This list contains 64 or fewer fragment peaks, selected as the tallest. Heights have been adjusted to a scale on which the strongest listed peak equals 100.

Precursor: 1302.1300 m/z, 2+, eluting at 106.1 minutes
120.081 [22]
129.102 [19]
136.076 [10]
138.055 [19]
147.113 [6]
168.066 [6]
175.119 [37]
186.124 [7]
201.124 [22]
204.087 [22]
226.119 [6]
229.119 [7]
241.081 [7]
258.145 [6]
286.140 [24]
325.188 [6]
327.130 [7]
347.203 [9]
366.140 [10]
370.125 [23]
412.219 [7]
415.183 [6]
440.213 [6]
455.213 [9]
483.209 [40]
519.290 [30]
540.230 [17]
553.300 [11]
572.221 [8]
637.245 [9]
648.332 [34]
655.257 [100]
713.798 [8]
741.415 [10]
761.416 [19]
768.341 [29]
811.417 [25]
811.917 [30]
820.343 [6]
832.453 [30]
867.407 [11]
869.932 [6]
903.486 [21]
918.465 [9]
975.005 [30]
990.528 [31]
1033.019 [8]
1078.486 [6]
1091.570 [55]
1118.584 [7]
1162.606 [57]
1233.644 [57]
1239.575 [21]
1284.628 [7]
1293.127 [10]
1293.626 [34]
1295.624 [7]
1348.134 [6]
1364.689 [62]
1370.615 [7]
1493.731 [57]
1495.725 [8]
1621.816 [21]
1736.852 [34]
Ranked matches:
  [-17.0265]-QEELGDLVDKEMAATSAAIETATAR [99%]
Matched intensity: 81%; Bonds covered: 21 of 24; Protein match: Huntingtin-interacting protein 1 (HIP1, O00291); Position in protein: 776-800; Organism: Homo sapiens; Neutral mass: 2602.245 Da
Peak identities: y_1 +R 175.119; y_3 +TA 347.203; y_5 +TA 519.290; y_6 +E 648.332; y_7 +I 761.416; y_8 +A 832.453; y_9 +A 903.486; y_10 +S 990.528; y_11 +T 1091.570; y_12 +A 1162.606; y_13 +A 1233.644; y_14 +M 1364.689; y_15 +E 1493.731; y_16 +K 1621.816; y_16++ 811.417; y_17 +D 1736.852; y_18++ +V 918.465; y_19++ +L 975.005; b_2 +[-17.0265]-QE 241.081; b_3 +E 370.125; b_4 +L 483.209; b_5 +G 540.230; b_6 +D 655.257; b_7 +L 768.341; b_8 +V 867.407; b_11 +DKE 1239.575; b_12 +M 1370.615; b_6-H2O 637.245; a_4 455.213; prec-H2O++ 1293.127; prec-NH3++ 1293.626; internal-DL-CO 201.124; internal-DL 229.119; internal-KE 258.145; internal-LGD 286.140; internal-ELGD 415.183; y_16++ 13C 811.917

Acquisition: The sample was prepared from Homo sapiens. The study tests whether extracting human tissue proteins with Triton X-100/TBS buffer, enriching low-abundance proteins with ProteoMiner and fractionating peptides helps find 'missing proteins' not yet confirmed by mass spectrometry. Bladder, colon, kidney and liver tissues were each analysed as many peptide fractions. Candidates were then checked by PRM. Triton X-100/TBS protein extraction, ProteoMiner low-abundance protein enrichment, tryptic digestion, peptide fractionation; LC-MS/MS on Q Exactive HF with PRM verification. Recorded for this sample: material: kidney tissue; method: LC-MS/MS, Q Exactive HF. Digested with trypsin. Fragmentation technique: HCD.